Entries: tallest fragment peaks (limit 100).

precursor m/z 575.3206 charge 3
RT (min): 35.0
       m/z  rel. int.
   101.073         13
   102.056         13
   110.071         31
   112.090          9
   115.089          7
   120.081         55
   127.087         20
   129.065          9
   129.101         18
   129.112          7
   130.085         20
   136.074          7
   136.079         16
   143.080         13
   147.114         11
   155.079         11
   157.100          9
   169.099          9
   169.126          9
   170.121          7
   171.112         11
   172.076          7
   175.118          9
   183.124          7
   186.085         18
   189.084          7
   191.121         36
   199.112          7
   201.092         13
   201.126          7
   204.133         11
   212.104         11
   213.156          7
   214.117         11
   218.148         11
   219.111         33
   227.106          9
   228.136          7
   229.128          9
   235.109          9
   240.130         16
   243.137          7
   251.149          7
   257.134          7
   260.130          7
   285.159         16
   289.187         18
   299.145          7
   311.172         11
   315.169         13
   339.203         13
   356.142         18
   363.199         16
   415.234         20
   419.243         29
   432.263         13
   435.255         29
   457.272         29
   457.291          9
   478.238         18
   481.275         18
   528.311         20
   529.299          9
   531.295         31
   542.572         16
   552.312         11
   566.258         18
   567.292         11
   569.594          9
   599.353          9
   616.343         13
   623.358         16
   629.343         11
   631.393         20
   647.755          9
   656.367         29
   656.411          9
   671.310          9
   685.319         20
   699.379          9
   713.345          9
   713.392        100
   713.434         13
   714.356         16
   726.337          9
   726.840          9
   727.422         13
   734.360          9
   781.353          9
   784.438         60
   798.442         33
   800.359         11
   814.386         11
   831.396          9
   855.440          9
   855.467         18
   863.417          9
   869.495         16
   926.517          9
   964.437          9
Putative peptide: FAVAAAPVAAAAGGAAPAAAK
Probability: 0.99
PTMs: none
Theoretical neutral mass: 1722.9417 Da
Share of listed intensity explained: 42%
Backbone bonds with an ion: 14 of 20
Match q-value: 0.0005
Protein match: 60S acidic ribosomal protein P0 (LOC115705126, A0AB40E480)
Location: 277-297
Measured neutral mass: 1722.940 Da
Residues whose order the peaks leave open: F1-A2, V3-A6, P7-V8, P17-A18
Peak annotations: 147.11 = y_1, 218.15 = y_2, 289.19 = y_3, 457.27 = y_5, 528.31 = y_6, 599.35 = y_7, 656.37 = y_8, 713.39 = y_9, 784.44 = y_10, 855.47 = y_11, 926.52 = y_12, 219.11 = b_2, 531.30 = b_6, 727.42 = b_8, 798.44 = b_9, 869.50 = b_10, 129.10 = y_1-H2O, 130.09 = y_1-NH3, 201.13 = y_2-NH3, 191.12 = a_2, 214.12 = internal-AAA, 311.17 = internal-AAAP, 339.20 = internal-AAPV, 481.28 = internal-PVAAAA, 120.08 = imm. F

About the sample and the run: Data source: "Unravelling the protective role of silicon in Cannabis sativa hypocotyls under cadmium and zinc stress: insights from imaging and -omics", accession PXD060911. The sample was prepared from Cannabis sativa. Recorded for this sample: material: hypocotyl; treatment: cadmium + silicon. The peptides come from proteins digested with trypsin. The peptide ions were fragmented by CID; the mass spectrometer was TripleTOF 6600.